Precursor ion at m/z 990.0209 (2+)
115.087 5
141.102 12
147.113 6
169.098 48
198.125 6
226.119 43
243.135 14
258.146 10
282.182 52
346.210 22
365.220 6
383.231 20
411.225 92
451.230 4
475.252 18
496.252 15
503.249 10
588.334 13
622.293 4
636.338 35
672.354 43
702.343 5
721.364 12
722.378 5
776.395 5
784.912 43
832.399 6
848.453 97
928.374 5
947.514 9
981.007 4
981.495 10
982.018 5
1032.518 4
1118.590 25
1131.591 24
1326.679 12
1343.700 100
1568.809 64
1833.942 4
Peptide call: PALEPQPQGNVPYLEAQK (0.99)
PTMs: none; Molecular formula: C89H139N23O28; Mass error: +5.7 ppm; Bond coverage: 11 of 17; From protein: Sialic acid-binding Ig-like lectin 10 (SIGLEC10, Q96LC7); Observed mass: 1978.027 Da
Annotation: 141.102 a(2); 147.113 y(1); 169.098 b(2); 198.125 int. PQ-CO; 226.119 int. PQ; 243.135 int. LE; 258.146 y(2)-NH3; 282.182 b(3); 346.210 y(3); 383.231 a(4); 411.225 b(4); 451.230 int. PQPQ; 475.252 y(4); 496.252 int. PQGNV; 503.249 int. PYLE; 588.334 y(5); 622.293 int. PQPQGN; 636.338 b(6); 672.354 y(12)++; 702.343 int. PYLEAQ; 776.395 y(14)-NH3++; 784.912 y(14)++; 848.453 y(7); 981.007 precursor-H2O++; 1032.518 b(10); 1118.590 y(10); 1131.591 b(11); 1326.679 y(12)-NH3; 1343.700 y(12); 1568.809 y(14)

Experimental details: Organism of origin: Homo sapiens. Fragmentation was done with HCD.